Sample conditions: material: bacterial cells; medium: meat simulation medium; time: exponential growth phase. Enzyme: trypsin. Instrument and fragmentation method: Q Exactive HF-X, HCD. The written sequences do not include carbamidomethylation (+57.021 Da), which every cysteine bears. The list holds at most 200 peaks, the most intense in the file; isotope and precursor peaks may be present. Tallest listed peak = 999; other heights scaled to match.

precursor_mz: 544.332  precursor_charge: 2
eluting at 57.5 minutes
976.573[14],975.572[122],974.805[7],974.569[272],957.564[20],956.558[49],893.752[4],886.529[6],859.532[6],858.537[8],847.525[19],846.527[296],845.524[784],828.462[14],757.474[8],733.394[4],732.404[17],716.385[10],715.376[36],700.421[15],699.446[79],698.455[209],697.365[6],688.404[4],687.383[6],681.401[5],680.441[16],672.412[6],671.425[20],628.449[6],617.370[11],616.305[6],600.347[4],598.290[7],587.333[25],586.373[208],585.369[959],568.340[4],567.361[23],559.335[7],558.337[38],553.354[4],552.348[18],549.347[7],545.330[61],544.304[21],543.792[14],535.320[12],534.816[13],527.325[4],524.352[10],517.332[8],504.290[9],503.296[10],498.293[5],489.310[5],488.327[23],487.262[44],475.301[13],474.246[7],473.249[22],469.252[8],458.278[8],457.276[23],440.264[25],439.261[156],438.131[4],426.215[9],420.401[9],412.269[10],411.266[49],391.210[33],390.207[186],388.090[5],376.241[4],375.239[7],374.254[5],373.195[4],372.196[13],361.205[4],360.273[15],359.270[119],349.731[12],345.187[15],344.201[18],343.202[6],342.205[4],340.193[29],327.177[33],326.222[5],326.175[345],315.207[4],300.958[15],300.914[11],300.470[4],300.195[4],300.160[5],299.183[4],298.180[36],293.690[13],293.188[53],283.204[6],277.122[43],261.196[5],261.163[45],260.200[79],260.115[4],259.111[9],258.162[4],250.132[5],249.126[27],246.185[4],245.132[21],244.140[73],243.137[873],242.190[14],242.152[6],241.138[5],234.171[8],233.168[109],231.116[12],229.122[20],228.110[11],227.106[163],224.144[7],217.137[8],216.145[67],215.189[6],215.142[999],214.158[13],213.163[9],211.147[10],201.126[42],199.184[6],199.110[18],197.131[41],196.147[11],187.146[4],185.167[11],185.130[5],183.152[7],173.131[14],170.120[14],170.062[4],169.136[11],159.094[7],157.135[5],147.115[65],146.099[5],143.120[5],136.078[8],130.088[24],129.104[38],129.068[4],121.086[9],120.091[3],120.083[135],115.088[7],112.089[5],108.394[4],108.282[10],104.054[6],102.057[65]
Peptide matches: {"IEFLPEVLK": "high"}
Mods: none
Chemical formula: C53H86N10O14
Calculated mass: 1086.6325 Da
Backbone bonds with an ion: 8 of 8
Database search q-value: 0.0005
Order taken from the database: none
Peak annotations: 102.057 -> imm. E, 120.083 -> imm. F, 121.086 -> imm. F iso1, 129.104 -> y1-H2O, 130.088 -> y1-NH3, 147.115 -> y1, 183.152 -> LP-CO internal, 185.167 -> VL-CO internal, 199.110 -> PE-CO internal, 201.126 -> EV-CO internal, 211.147 -> LP internal, 213.163 -> VL internal, 215.142 -> a2, 216.145 -> a2 iso1, 227.106 -> PE internal, 228.110 -> PE internal iso1, 229.122 -> EV internal, 233.168 -> FL-CO internal, 234.171 -> FL-CO internal iso1, 242.190 -> y2-H2O, 243.137 -> b2, 244.140 -> b2 iso1, 249.126 -> EF-CO internal, 250.132 -> EF-CO internal iso1, 259.111 -> EF-H2O internal, 260.115 -> EF-H2O internal iso1, 260.200 -> y2, 261.163 -> FL internal, 277.122 -> EF internal, 293.188 -> y5++, 293.690 -> y5++ iso1, 326.175 -> PEV internal, 327.177 -> PEV internal iso1, 340.193 -> LPE internal, 342.205 -> EVL internal, 349.731 -> y6++, 359.270 -> y3, 360.273 -> y3 iso1, 372.196 -> b3-H2O, 373.195 -> b3-H2O iso1, 390.207 -> b3, 391.210 -> b3 iso1, 439.261 -> LPEV internal, 440.264 -> LPEV internal iso1, 475.301 -> a4, 487.262 -> EFLP internal, 503.296 -> b4, 567.361 -> y5-H2O, 568.340 -> y5-NH3, 585.369 -> y5, 586.373 -> y5 iso1, 600.347 -> b5, 680.441 -> y6-H2O, 698.455 -> y6, 828.462 -> b7, 845.524 -> y7, 846.527 -> y7 iso1, 847.525 -> y7 iso2, 956.558 -> y8-H2O, 957.564 -> y8-H2O iso1, 974.569 -> y8, 975.572 -> y8 iso1, 976.573 -> y8 iso2